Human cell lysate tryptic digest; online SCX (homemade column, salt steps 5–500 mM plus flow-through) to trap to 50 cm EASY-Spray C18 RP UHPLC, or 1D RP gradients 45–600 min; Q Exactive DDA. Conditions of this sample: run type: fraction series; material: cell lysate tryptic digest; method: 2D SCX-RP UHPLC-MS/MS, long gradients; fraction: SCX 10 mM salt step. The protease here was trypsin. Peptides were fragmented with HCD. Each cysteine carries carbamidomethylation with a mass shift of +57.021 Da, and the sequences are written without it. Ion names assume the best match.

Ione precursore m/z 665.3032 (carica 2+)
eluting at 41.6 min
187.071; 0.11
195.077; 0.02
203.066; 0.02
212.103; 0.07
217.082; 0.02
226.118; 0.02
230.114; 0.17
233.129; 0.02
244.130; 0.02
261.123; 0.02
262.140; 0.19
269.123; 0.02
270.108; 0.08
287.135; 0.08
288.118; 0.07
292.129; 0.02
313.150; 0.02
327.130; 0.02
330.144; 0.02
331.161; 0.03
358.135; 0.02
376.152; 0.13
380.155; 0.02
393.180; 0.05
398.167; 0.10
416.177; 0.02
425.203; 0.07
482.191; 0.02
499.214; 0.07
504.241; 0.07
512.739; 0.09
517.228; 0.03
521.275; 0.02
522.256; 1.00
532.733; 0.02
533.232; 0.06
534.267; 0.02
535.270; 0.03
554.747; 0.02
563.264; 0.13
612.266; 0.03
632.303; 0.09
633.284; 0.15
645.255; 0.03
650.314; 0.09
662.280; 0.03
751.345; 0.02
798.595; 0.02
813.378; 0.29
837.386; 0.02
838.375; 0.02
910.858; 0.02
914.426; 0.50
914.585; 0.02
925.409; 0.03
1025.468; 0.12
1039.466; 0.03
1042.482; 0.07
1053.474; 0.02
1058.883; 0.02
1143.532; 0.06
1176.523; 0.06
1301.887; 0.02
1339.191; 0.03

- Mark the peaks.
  [(262.140, "y2"), (425.203, "y3"), (522.256, "y4"), (650.314, "y5"), (813.378, "y6"), (914.426, "y7"), (1042.482, "y8"), (1143.532, "y9"), (187.071, "b2"), (288.118, "b3"), (416.177, "b4"), (517.228, "b5"), (244.130, "y2-H2O"), (633.284, "y5-NH3"), (512.739, "y8-H2O++"), (563.264, "y9-H2O++"), (270.108, "b3-H2O"), (398.167, "b4-H2O"), (499.214, "b5-H2O"), (662.280, "b6-H2O"), (212.103, "int(TQ-H2O)"), (217.082, "int(DT)"), (226.118, "int(QP)"), (230.114, "int(TQ)"), (233.129, "int(PY-CO)"), (261.123, "int(PY)"), (292.129, "int(YQ)"), (313.150, "int(TQT-H2O)"), (331.161, "int(TQT)"), (376.152, "int(PYN(deam))"), (393.180, "int(QTY)")]

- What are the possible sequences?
  ADTQTYQPYN(deam)K 99%

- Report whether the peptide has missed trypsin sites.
  There are none.

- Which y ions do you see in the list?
  y2, y3, y4, y5, y6, y7, y8 and y9.

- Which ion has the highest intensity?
  The m/z 522.256 peak is y4, meaning the last 4 residues (PYNK), charge 1+.